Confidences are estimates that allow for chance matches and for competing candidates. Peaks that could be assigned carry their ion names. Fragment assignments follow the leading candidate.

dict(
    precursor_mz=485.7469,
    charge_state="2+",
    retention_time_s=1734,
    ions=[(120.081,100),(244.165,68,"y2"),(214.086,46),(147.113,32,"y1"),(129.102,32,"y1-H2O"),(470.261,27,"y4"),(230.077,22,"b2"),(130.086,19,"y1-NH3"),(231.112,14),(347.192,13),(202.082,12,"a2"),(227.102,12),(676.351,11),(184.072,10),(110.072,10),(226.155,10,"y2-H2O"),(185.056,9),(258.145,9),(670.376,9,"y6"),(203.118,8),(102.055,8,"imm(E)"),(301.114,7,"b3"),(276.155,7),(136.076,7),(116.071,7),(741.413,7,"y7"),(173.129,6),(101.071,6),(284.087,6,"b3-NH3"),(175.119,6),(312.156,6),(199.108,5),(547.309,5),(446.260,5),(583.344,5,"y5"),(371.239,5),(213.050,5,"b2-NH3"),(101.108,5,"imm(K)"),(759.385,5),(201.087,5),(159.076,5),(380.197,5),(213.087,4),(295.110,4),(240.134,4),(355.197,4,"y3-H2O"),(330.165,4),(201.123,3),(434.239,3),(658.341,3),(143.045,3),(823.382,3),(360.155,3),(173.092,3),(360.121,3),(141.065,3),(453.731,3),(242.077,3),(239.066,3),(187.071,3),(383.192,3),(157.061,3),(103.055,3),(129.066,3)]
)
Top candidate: NDASLPEPK (0.99)
Chemical formula: C41H67N11O16
Matched intensity: 41%
Bond coverage: 6 of 8
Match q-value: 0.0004
Protein match: Asparagine--tRNA ligase, cytoplasmic (NARS1, A0A3Q2GV25)
Precursor neutral mass: 969.479 Da
Stretches of unproven order: N1-D2, P6-E7
Apparently also in the isolation window: FM(ox)ETVAEK (2+), giving y2 276.155; b2 295.110; y3 347.192; y4 446.260; y5 547.309; y6 676.351; y7 823.382

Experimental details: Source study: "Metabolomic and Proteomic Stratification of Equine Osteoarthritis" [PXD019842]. This sample is of Equus caballus origin. The protein sample was treated with trypsin for digestion. The mass spectrometer used for acquisition was Q Exactive.